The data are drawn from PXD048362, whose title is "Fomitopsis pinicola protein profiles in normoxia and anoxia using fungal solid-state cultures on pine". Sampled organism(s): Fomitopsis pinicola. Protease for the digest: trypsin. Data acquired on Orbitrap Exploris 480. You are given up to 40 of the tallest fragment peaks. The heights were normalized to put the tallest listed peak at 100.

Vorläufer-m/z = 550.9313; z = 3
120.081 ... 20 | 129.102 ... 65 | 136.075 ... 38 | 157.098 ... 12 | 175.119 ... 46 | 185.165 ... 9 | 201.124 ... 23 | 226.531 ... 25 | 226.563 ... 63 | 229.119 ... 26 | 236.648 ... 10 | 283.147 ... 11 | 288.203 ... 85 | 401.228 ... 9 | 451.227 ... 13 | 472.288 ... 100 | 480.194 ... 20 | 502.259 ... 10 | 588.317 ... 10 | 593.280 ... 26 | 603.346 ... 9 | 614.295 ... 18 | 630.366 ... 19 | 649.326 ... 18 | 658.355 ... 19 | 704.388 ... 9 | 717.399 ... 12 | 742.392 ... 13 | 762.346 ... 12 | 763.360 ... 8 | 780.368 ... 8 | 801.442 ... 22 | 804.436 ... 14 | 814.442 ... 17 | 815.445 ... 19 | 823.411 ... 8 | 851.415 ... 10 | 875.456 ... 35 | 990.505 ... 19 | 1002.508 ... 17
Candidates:
- KFDEEPYKYFER [90%]
Modified residues: none
Formula: C78H107N17O23
Precursor error: -0.3 ppm
Bonds covered: 5 of 11
From protein: Uncharacterized protein (FOMPIDRAFT_1027245, S8FX09)
Measured neutral mass: 1649.772 Da
Stretches of unproven order: K1-E5, P6-Y7, F10-E11
Annotation: y1 = 175.119, imm Y = 136.075, imm F = 120.081, y4 = 614.295, y7 = 1002.508, y5 = 742.392, y3 = 451.227
Probably mixed in: NNHNILQGVADPSLR [z=3] - y2 = 288.203, y4 = 472.288, b4 = 480.194, b5 = 593.280, y6 = 658.355, y8 = 814.442